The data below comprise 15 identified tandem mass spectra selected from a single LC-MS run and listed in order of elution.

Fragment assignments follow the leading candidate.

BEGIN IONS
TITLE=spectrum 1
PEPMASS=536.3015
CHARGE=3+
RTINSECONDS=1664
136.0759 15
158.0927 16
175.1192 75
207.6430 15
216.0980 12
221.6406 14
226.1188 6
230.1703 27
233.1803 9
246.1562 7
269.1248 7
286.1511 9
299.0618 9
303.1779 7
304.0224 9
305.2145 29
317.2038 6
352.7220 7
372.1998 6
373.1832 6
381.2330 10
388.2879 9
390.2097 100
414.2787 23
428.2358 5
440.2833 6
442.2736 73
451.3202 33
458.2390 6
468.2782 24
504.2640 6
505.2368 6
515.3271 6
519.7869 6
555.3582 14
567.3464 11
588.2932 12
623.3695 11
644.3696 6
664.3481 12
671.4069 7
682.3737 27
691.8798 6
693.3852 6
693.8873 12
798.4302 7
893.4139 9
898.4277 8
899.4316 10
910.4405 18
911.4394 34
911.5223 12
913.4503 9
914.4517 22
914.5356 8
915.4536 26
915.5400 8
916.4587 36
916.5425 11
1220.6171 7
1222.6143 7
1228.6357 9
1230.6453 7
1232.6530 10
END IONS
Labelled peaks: b1 (442.27), y1 (451.32), tag ion (305.21), a1 (414.28), b2 (555.36), b1++ (221.64), y3 (623.37), b5++ (428.24)
Best hit: (+304.21)-HIENGQGDK(+304.21) at M+1 (confident)
PTMs: a TMTpro tag on the N-terminus and a TMTpro tag on K9
Backbone bonds with an ion: 5 of 8
Order not shown by the fragments: E3-G5, G7-D8

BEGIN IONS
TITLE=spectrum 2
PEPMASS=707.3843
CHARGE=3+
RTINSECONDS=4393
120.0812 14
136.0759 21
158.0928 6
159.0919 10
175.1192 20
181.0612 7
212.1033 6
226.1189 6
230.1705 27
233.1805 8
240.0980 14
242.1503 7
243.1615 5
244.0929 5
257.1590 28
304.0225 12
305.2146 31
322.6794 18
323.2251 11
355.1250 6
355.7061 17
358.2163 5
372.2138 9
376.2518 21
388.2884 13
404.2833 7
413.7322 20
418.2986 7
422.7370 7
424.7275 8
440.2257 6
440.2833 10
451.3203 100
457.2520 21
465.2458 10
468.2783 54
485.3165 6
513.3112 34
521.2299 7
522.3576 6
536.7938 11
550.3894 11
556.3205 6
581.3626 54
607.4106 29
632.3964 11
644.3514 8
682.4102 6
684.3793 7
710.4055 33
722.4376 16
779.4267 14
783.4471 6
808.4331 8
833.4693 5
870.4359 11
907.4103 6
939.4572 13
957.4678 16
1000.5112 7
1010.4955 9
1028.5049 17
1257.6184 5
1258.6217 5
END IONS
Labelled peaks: b2 (513.31), tag ion (305.21), b2++ (257.16), b1 (376.25), y5 (457.25), Y immonium (136.08), b5-H2O++ (413.73), y1 (175.12), b3++ (322.68), b7++ (536.79), b4++ (372.21), b3 (644.35), b5++ (422.74), y7 (684.38), a2 (485.32), int. PGA (226.12), y5-NH3 (440.23), y6 (556.32), y1-NH3 (158.09), y8 (783.45)
Best hit: (+304.21)-AHMVTLDYTVQVPGAGR at M+1 (confident)
PTMs: a TMTpro tag on the N-terminus
Backbone bonds with an ion: 11 of 16
Order not shown by the fragments: L6-D7, Y8-T9, P13-G16
Probable co-eluting peptide: (+304.21)-YLEC(+57.02)SALQQDGVK(+304.21), 3+, precursor 707.05. Ions: y1 (451.32), y2 (550.39), b2 (581.36), y3 (607.41), b3 (710.41), y4 (722.44), b4 (870.44), b5 (957.47), b6 (1028.50)

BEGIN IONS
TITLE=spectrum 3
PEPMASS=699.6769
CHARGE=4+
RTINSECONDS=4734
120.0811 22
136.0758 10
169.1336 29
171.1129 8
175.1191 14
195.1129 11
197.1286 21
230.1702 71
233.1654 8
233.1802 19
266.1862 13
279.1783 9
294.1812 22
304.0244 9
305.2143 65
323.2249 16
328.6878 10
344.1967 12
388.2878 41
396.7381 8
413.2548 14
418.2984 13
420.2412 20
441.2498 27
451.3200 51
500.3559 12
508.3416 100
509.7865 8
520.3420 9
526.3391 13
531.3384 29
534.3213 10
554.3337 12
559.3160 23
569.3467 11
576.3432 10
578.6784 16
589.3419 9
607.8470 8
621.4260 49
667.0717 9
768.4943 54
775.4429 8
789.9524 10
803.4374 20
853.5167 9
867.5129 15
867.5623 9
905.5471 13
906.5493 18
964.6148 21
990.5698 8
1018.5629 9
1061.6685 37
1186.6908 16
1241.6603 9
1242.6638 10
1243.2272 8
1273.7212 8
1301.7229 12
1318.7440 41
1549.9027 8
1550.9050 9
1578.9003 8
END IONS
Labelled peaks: y2 (508.34), tag ion (305.21), y4 (768.49), y1 (451.32), y3 (621.43), y7 (1061.67), y7++ (531.34), int. PV-CO (169.13), int. PPVF (441.25), b2-NH3 (559.32), int. PPV (294.18), F immonium (120.08), int. PV (197.13), y6 (964.61), b4-NH3 (803.44), b1 (420.24), b10+++ (578.68), b10++ (867.51), int. PPVFL (554.33), int. PVF (344.20), b9 (1301.72), int. PP (195.11), b2 (576.34), b3-NH3++ (328.69), int. SK(+304.21) (520.34), y5 (867.56), b6 (1018.56), int. LG (171.11), a6 (990.57), b6++ (509.79), b8++ (607.85), a9 (1273.72)
Best hit: (+304.21)-DRPFPTPVSK(+304.21)PPVFLGK(+304.21) at M+1 (confident)
PTMs: a TMTpro tag on the N-terminus, a TMTpro tag on K10 and a TMTpro tag on K17
Backbone bonds with an ion: 12 of 16
Order not shown by the fragments: P3-T6, P7-V8

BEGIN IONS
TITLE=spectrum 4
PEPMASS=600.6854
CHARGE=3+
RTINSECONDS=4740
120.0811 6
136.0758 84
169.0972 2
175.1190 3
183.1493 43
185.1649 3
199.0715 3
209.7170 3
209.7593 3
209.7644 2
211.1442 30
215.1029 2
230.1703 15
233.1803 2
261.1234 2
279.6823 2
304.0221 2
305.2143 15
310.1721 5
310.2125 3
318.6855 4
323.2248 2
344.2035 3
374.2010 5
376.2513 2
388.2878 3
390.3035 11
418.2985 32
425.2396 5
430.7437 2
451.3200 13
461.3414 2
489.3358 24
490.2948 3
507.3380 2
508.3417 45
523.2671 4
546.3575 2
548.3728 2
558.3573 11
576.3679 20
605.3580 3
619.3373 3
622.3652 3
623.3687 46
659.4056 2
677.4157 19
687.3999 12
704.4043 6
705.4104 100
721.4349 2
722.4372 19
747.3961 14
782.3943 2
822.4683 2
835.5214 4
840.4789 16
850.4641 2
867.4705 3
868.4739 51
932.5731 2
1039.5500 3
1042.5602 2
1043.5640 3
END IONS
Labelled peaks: b4 (705.41), Y immonium (136.08), b5 (868.47), y3 (623.37), y2 (508.34), int. PL-CO (183.15), b1 (418.30), int. PL (211.14), b2 (489.34), b3 (576.37), a4 (677.42), y4 (722.44), a5 (840.48), tag ion (305.21), y1 (451.32), b4-H2O (687.40), b3-H2O (558.36), a1 (390.30), int. PLVD (425.24), y5 (835.52), y3-H2O (605.36), int. PLV (310.21), b5-H2O (850.46), int. YP (261.12), a3 (548.37), y6 (932.57), a2 (461.34), int. VD (215.10)
Best hit: (+304.21)-LASEYPLVDGK(+304.21) (confident)
PTMs: a TMTpro tag on the N-terminus and a TMTpro tag on K11
Backbone bonds with an ion: 10 of 10
Order not shown by the fragments: none

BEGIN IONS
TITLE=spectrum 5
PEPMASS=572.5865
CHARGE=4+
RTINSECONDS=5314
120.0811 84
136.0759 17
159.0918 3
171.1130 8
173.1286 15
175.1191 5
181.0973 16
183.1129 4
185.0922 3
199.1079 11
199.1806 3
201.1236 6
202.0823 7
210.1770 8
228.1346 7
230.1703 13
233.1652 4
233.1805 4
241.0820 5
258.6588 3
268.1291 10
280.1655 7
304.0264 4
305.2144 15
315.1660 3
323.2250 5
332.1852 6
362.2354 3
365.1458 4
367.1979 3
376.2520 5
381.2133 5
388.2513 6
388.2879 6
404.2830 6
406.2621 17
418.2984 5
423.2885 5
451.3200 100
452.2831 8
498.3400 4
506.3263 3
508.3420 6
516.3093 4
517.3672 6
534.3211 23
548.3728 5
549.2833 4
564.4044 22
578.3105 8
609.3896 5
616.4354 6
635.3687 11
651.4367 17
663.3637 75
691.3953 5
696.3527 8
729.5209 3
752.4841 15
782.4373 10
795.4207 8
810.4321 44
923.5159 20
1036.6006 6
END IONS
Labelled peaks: y1 (451.32), F immonium (120.08), b3 (663.36), b4 (810.43), b2 (534.32), y2 (564.40), b5 (923.52), b1 (406.26), y3 (651.44), int. PT-H2O (181.10), int. TV-CO (173.13), y4 (752.48), tag ion (305.21), int. PT (199.11), a3 (635.37), a4 (782.44), int. PT-CO (171.11), int. NS (202.08), int. LN (228.13), b6 (1036.60), int. TV (201.12), b2-H2O (516.31), int. TV-H2O (183.11), int. LNS (315.17), int. SP (185.09), a2 (506.33)
Best hit: (+304.21)-TQEFILNSPTVTSIK(+304.21) at M+1 (confident)
PTMs: a TMTpro tag on the N-terminus and a TMTpro tag on K15
Backbone bonds with an ion: 10 of 14
Order not shown by the fragments: N7-V11

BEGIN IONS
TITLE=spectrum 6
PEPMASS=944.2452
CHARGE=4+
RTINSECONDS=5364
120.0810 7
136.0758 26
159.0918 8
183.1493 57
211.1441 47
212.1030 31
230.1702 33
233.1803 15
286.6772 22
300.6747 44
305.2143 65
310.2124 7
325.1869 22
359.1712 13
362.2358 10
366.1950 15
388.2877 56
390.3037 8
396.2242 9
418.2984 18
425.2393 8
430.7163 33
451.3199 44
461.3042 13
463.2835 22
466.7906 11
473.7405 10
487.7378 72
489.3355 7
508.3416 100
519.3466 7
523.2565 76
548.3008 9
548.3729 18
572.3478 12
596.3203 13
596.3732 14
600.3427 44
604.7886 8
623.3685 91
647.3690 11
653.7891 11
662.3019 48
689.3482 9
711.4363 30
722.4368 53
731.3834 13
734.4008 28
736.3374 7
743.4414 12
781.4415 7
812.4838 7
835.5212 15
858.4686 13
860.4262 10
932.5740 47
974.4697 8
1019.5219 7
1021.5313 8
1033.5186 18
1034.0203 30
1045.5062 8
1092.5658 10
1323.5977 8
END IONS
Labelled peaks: y2 (508.34), y3 (623.37), b7++ (523.26), b6++ (487.74), tag ion (305.21), int. PL-CO (183.15), y4 (722.44), b9++ (662.30), y6 (932.57), int. PL (211.14), b3 (600.34), b3++ (300.67), y1 (451.32), b5++ (430.72), int. PN (212.10), b12++ M+1 (1034.02), Y immonium (136.08), b2 (463.28), int. PNL (325.19), b12++ (1033.52), y5 (835.52), b4++ (366.20), int. YK(+304.21) (596.37), b4 (731.38), int. DFYK(+304.21) (858.47), a3 (572.35), int. FYK(+304.21) (743.44), b9-NH3++ (653.79), y6++ (466.79), b1 (362.24), b5 (860.43), int. PNLA (396.22), b12+++ (689.35), b6 (974.47), b7 (1045.51), b8++ (604.79), b9 (1323.60), int. PLVD (425.24), int. PLV (310.21), F immonium (120.08)
Best hit: (+304.21)-GTHMENAYDFYK(+304.21)PNLASEYPLVDGK(+304.21) at M+2 (confident)
PTMs: a TMTpro tag on the N-terminus, a TMTpro tag on K12 and a TMTpro tag on K25
Backbone bonds with an ion: 16 of 24
Order not shown by the fragments: F10-K12, P13-Y19

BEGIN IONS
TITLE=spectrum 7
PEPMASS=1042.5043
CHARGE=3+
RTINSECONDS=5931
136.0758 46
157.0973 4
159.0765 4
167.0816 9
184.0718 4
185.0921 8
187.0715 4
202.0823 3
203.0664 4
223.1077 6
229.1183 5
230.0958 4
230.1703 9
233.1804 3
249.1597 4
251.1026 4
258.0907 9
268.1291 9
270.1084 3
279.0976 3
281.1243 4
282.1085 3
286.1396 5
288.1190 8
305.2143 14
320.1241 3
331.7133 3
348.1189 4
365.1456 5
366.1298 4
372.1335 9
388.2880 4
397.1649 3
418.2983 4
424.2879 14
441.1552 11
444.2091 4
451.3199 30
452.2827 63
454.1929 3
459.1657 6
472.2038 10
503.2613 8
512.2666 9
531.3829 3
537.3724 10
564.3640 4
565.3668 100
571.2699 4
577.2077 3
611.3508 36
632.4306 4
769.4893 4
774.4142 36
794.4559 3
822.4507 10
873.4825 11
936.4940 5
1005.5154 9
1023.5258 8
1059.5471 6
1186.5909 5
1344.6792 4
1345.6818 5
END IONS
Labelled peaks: b2 (565.37), b1 (452.28), Y immonium (136.08), y3 (774.41), y2 (611.35), y1 (451.32), a1 (424.29), tag ion (305.21), y4 (873.48), a2 (537.37), b4 (822.45), int. PSTGE (472.20), int. PST-H2O (268.13), b6-H2O (1005.52), int. PC(+57.02) (258.09), int. PC(+57.02)N (372.13), int. PS-H2O (167.08), int. TGE (288.12), b6 (1023.53), int. PS (185.09), int. SY-CO (223.11), y6 (1059.55), int. PC(+57.02)NS (459.17), int. PST (286.14), b5 (936.49), int. ID (229.12), int. NSY (365.15), b7 (1186.59), y9 M+1 (1345.68), int. SY (251.10), int. DS (203.07), int. PS-CO (157.10), int. TG (159.08), int. PC(+57.02)-CO (230.10), y9 (1344.68), int. NS-H2O (184.07), int. DSY-H2O (348.12), int. DSY (366.13), int. GE (187.07), int. PSTGEV (571.27), int. NS (202.08), int. YD (279.10), int. TGE-H2O (270.11), a4 (794.46)
Best hit: (+304.21)-FLPC(+57.02)NSYIDSYDPSTGEVYC(+57.02)K(+304.21) at M+2 (confident)
PTMs: a TMTpro tag on the N-terminus, carbamidomethylation on C4, carbamidomethylation on C20 and a TMTpro tag on K21
Backbone bonds with an ion: 12 of 20
Order not shown by the fragments: P3-C4, I8-D12, P13-T15, G16-E17

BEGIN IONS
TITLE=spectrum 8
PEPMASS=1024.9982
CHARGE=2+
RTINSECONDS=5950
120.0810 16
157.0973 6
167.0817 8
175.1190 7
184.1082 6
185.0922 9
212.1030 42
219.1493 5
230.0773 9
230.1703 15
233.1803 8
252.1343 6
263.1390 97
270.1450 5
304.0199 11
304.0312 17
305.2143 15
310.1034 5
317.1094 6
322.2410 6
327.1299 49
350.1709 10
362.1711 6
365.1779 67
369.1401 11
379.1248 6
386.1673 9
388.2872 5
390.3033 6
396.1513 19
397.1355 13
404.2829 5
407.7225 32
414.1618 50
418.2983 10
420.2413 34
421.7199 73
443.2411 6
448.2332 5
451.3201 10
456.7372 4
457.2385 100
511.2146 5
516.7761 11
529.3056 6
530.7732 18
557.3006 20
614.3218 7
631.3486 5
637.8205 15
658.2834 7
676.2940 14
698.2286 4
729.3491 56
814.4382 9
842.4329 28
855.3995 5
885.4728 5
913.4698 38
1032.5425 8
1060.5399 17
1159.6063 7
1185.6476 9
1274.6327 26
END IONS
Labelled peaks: y2 (263.14), b4 (729.35), int. PNDS (414.16), int. PND (327.13), b6 (913.47), b1 (420.24), b5 (842.43), b9 (1274.63), b2 (557.30), b7 (1060.54), F immonium (120.08), b9++ (637.82), tag ion (305.21), y6 (676.29), y3 (350.17), a5 (814.44), a7 (1032.54), b8 (1159.61), b3 (614.32), y6-H2O (658.28), int. NDS (317.11), int. FVD (362.17), a2 (529.31), a6 (885.47), int. PNDSP (511.21)
Best hit: (+304.21)-DHGDLAFVDVPNDSPF (confident)
PTMs: a TMTpro tag on the N-terminus
Backbone bonds with an ion: 12 of 15
Order not shown by the fragments: P11-D13, P15-F16

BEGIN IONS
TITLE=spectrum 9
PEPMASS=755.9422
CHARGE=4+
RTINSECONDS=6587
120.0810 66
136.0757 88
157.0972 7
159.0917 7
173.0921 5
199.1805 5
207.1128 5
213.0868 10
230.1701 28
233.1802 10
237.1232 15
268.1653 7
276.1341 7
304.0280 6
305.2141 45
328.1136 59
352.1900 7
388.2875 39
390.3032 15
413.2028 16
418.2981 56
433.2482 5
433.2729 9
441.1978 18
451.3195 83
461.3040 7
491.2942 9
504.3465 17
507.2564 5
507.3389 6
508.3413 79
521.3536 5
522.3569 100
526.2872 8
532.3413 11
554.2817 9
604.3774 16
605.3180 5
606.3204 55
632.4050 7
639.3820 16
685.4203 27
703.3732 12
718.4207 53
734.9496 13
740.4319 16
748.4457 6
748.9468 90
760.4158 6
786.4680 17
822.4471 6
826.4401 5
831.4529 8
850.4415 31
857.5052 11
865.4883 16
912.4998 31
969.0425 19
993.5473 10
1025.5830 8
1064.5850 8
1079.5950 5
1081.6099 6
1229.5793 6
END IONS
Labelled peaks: y2 (522.36), b7++ (748.95), Y immonium (136.08), y1 (451.32), F immonium (120.08), int. PDD (328.11), b1 (418.30), b3 (718.42), tag ion (305.21), b10++ (912.50), y3 (685.42), b11++ (969.04), int. PDDL (441.20), y4 (786.47), y2-H2O (504.35), b7-NH3++ (740.43), b2 (604.38), b4 (865.49), a1 (390.30), y5 (857.51), int. PD (213.09), b5 (993.55), int. PDDLL (554.28), b12++ (1025.58), b6 (1064.59), int. FQ (276.13), W immonium (159.09), int. QAK(+304.21) (632.41), int. K(+304.21)PDD (760.42), int. AT (173.09)
Best hit: (+304.21)-IWNFQAK(+304.21)PDDLLIATYAK(+304.21) at M+1 (confident)
PTMs: a TMTpro tag on the N-terminus, a TMTpro tag on K7 and a TMTpro tag on K18
Backbone bonds with an ion: 15 of 17
Order not shown by the fragments: P8-D10

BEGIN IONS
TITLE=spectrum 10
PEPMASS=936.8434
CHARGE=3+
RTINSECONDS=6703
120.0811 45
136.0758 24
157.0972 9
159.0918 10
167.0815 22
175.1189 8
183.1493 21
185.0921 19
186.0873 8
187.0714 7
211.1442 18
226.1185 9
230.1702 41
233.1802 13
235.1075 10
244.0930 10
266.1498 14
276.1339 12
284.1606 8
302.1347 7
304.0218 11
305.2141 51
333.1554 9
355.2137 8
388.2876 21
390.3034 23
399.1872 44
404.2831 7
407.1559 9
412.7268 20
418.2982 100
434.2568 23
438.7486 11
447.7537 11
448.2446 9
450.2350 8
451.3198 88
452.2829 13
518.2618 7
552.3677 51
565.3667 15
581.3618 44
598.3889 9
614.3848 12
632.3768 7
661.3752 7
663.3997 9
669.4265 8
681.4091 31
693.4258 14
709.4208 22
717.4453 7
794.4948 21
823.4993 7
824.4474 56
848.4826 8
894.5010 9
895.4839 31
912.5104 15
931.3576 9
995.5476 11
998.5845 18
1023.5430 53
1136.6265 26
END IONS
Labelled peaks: b1 (418.30), y1 (451.32), b4 (824.45), b6 (1023.54), y2 (552.37), tag ion (305.21), F immonium (120.08), b2 (581.36), int. PSVD (399.19), b5 (895.48), y3 (681.41), b7 (1136.63), Y immonium (136.08), a1 (390.30), b3 (709.42), int. PS-H2O (167.08), y4 (794.49), int. LP-CO (183.15), int. PS (185.09), int. LP (211.14), y6 (998.58), int. PSV-H2O (266.15), int. FQ (276.13), a6 (995.55), int. QD (244.09), int. FQG (333.16), int. PS-CO (157.10), y3-H2O (663.40), int. YQD (407.16), int. QG (186.09), int. PSV (284.16), int. SVD (302.13), int. DA (187.07)
Best hit: (+304.21)-LYQDAQLPSVDFQGFLETK(+304.21) at M+1 (confident)
PTMs: a TMTpro tag on the N-terminus and a TMTpro tag on K19
Backbone bonds with an ion: 12 of 18
Order not shown by the fragments: P8-Q13, G14-F15

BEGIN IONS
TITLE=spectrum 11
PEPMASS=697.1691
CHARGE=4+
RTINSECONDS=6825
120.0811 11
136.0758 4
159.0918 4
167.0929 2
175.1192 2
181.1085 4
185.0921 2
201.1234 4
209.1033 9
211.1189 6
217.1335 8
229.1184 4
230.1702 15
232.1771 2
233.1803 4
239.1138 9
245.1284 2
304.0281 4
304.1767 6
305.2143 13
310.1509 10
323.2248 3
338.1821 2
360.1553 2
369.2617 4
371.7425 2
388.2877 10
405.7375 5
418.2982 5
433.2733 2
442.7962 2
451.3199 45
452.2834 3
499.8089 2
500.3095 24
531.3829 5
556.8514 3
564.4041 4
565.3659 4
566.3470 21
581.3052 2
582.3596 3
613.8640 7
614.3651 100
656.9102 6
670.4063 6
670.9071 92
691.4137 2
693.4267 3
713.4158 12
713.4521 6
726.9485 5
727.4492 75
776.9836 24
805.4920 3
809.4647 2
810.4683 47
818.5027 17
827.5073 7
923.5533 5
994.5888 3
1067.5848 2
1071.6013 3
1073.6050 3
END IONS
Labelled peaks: b5++ (614.37), b6++ (670.91), b7++ (727.45), y4 (810.47), y1 (451.32), b8++ (776.98), b3++ (500.31), y2 (566.35), b9-H2O++ (818.50), tag ion (305.21), y3 (713.42), F immonium (120.08), int. THA (310.15), int. HA (209.10), int. TH (239.11), int. PF-CO (217.13), b9++ (827.51), int. TH-CO (211.12), y4++ (405.74), y5 (923.55), int. HA-CO (181.11), int. VT (201.12), int. DL (229.12), b1++ (369.26), b4++ (556.85), y6 (994.59), int. PFD (360.16), b13+++ (691.41), int. VTH (338.18), int. PF (245.13), b2++ (442.80)
Best hit: (+304.21)-K(+304.21)FDLDLLVTHALPFDK(+304.21) at M+1 (confident)
PTMs: a TMTpro tag on the N-terminus, a TMTpro tag on K1 and a TMTpro tag on K16
Backbone bonds with an ion: 15 of 15
Order not shown by the fragments: none

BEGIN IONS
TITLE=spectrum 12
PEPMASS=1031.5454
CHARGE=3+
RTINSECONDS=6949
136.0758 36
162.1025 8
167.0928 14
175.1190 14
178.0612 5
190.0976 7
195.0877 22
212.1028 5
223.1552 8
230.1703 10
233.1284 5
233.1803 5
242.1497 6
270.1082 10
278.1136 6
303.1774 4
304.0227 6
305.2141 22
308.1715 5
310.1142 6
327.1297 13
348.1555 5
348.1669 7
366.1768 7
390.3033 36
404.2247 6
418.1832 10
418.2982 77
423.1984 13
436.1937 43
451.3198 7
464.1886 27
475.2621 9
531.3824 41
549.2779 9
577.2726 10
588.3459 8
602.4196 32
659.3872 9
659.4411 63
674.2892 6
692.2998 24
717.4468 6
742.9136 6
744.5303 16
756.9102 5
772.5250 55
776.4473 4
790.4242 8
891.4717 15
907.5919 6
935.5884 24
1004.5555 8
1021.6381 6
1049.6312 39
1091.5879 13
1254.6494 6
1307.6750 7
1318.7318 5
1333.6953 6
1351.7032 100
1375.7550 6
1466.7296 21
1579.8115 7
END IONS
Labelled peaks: y13 (1351.70), b1 (418.30), b4 (659.44), b5 (772.53), b2 (531.38), b7 (1049.63), a1 (390.30), Y immonium (136.08), b3 (602.42), int. PGDGH (464.19), b6 (935.59), int. GH (195.09), tag ion (305.21), y14 (1466.73), a5 (744.53), y9 (891.47), y1 (175.12), int. GH-CO (167.09), y11 (1091.59), int. DGHI (423.20), int. PGDG (327.13), int. PGD (270.11), int. PGDGHI (577.27), y7 (659.39), y5 (475.26), y8 (790.42), y10 (1004.56), y6 (588.35), int. HID (366.18), y15 (1579.81), y4 (404.22), b11 (1375.76), a6 (907.59), int. YN (278.11), y13-H2O (1333.70), int. LAG (242.15), a7 (1021.64), int. DGH (310.11), y12 (1254.65), b12++ (756.91), int. NP (212.10), b10 (1318.73), int. GHI (308.17), int. PYS (348.16), y3 (303.18)
Best hit: (+304.21)-ILAGLYNPGDGHIDPYSLTMALATGAR at M+1 (confident)
PTMs: a TMTpro tag on the N-terminus
Backbone bonds with an ion: 23 of 26
Order not shown by the fragments: P8-D10, G25-A26

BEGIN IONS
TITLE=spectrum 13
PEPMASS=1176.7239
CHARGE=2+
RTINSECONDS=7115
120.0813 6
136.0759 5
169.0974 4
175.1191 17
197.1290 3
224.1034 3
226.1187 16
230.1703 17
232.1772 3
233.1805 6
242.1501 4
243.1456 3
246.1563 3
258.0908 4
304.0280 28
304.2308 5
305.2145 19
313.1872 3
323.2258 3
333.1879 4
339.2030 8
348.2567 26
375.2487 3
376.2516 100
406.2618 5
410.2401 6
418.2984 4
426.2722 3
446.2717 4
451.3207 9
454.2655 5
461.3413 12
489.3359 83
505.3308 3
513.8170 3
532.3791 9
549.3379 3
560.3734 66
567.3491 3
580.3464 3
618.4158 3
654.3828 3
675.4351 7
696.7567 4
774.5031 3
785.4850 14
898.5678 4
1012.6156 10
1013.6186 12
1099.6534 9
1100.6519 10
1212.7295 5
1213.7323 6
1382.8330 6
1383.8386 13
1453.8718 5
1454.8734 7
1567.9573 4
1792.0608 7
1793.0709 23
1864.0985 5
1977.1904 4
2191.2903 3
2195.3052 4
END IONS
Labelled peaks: b1 (376.25), b2 (489.34), b3 (560.37), a1 (348.26), b16 (1793.07), tag ion (305.21), y1 (175.12), int. PQ (226.12), b5 (785.49), y14 M+1 (1383.84), a2 (461.34), y10 M+1 (1013.62), y10 (1012.62), y11 M+1 (1100.65), a3 (532.38), y11 (1099.65), int. PQL (339.20), y15 M+1 (1454.87), y18 (1792.06), y12 M+1 (1213.73), y14 (1382.83), int. LAPQ (410.24), int. PGSVL (454.27), y15 (1453.87), y12 (1212.73), int. QL (242.15), b6 (898.57), y3 (333.19), y4 (446.27), int. AP (169.10), y2 (246.16), int. PQLAGL (580.35), int. QLA (313.19), int. PGSVLL (567.35)
Best hit: (+304.21)-ALAPQLAGLLSPGSVLLLSAR at M+1 (confident)
PTMs: a TMTpro tag on the N-terminus
Backbone bonds with an ion: 14 of 20
Order not shown by the fragments: P4-Q5, G8-L9, P12-L16

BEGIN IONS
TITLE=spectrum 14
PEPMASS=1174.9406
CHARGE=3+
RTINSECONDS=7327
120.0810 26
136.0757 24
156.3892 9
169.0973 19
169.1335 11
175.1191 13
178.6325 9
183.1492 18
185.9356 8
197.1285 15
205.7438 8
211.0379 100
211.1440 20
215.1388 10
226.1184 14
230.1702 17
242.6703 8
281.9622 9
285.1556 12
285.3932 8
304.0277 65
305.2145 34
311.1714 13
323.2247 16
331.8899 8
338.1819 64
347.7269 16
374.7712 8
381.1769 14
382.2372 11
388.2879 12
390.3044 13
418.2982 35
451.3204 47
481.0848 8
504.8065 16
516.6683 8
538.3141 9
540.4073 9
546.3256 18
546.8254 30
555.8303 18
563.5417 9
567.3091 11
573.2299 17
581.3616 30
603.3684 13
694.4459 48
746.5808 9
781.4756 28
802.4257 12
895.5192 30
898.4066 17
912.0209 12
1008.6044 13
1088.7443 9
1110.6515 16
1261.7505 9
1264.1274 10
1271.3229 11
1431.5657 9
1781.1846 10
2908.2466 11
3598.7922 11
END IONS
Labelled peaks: y2 (338.18), b3 (694.45), b1 (418.30), tag ion (305.21), b5 (895.52), b2 (581.36), b4 (781.48), Y immonium (136.08), y7 (898.41), int. PAG (226.12), b6 (1008.60), y1 (175.12), a1 (390.30), int. ING (285.16)
Best hit: (+304.21)-LYLSNLTLISAINGASPAGGC(+57.02)LMALTC(+57.02)DYR at M+3 (fairly confident); (+304.21)-LYLSNLTLISAIN(+0.98)GASPAGGC(+57.02)LMALTC(+57.02)DYR at M+2 (doubtful)
Either deamidation, or the instrument picked a heavier isotope.
PTMs: a TMTpro tag on the N-terminus, carbamidomethylation on C21 and carbamidomethylation on C27
Backbone bonds with an ion: 9 of 29
Order not shown by the fragments: T7-M23, A24-D28

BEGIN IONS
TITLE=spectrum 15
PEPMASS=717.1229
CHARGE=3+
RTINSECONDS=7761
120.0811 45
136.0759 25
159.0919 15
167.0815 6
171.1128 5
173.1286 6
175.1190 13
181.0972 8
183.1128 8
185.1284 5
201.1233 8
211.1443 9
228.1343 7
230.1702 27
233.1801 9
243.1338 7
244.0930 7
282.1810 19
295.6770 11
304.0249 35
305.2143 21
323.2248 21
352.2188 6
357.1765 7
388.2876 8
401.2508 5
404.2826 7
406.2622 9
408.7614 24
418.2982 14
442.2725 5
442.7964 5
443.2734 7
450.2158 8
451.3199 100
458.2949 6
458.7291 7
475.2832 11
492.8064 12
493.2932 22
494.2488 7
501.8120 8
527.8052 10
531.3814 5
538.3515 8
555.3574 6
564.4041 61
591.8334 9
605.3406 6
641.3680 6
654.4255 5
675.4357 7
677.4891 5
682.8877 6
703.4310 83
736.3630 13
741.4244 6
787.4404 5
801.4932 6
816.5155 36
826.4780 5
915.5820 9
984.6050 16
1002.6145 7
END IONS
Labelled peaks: y1 (451.32), b4 (703.43), y2 (564.40), b5 (816.52), b2 (493.29), tag ion (305.21), b7-H2O (984.61), b2-H2O (475.28), b6 (915.58), b1 (406.26), a4 (675.44), b7 (1002.61), int. IEN (357.18), y3 (677.49)
Best hit: (+304.21)-TSPLLVSLIENILK(+304.21) at M+1 (confident)
PTMs: a TMTpro tag on the N-terminus and a TMTpro tag on K14
Backbone bonds with an ion: 9 of 13
Order not shown by the fragments: P3-L4, L8-N11

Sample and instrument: Source species: Rattus norvegicus. Experimental condition: strain: Wistar (RjHan:WI), male; material: liver; fraction: 1. Digested with trypsin. Acquisition details: instrument Q Exactive HF, fragmentation HCD.